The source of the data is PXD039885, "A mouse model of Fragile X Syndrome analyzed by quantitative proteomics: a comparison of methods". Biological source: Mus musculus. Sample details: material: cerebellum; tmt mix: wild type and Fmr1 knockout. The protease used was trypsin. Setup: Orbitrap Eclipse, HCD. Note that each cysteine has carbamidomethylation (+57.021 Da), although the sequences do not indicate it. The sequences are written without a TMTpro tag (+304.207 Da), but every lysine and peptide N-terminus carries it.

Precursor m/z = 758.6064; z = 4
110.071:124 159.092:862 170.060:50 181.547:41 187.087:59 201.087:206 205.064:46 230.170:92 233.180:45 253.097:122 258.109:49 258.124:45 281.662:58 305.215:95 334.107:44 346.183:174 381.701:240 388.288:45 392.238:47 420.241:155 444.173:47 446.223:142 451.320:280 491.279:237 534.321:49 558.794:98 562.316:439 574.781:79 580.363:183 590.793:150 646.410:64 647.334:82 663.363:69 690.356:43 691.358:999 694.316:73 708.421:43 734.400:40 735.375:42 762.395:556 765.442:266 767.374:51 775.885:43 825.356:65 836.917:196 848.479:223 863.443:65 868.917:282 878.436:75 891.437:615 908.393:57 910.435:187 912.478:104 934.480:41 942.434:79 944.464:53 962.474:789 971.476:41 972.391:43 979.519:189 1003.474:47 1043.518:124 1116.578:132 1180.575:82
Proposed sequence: DAAEAEAWM[+15.9949]GEQELHMM[+15.9949]GQEK (strong)
Calculated mass: 3030.4018 Da; Precursor mass error: -1.8 ppm; Share of listed intensity explained: 83%; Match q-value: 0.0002; From protein: Spectrin beta chain (Sptbn2, Q68FG2); Organism: Mus musculus; Neutral mass: 3030.396 Da; Order not fixed by the main ion series: G10-E11, Q12-E13
Explained peaks:
451.320	y1
580.363	y2
708.421	y3
765.442	y4
912.478	y5
1043.518	y6
1180.575	y7
590.793	y7++
647.334	y8++
775.885	y10++
868.917	y12++
942.434	y13++
420.241	b1
491.279	b2
562.316	b3
691.358	b4
762.395	b5
891.437	b6
962.474	b7
848.479	y5-CH4SO
979.519	y6-CH4SO
1116.578	y7-CH4SO
558.794	y7-CH4SO++
767.374	y10-NH3++
836.917	y12-CH4SO++
910.435	y13-CH4SO++
944.464	b7-H2O
534.321	a3
663.363	a4
734.400	a5
863.443	a6
934.480	a7
201.087	int. AE
205.064	int. M[+15.9949]G
258.109	int. EQ
258.124	int. AW
334.107	int. M[+15.9949]GE
444.173	int. GEQE
110.071	Imm-H
159.092	Imm-W
305.215	whole tag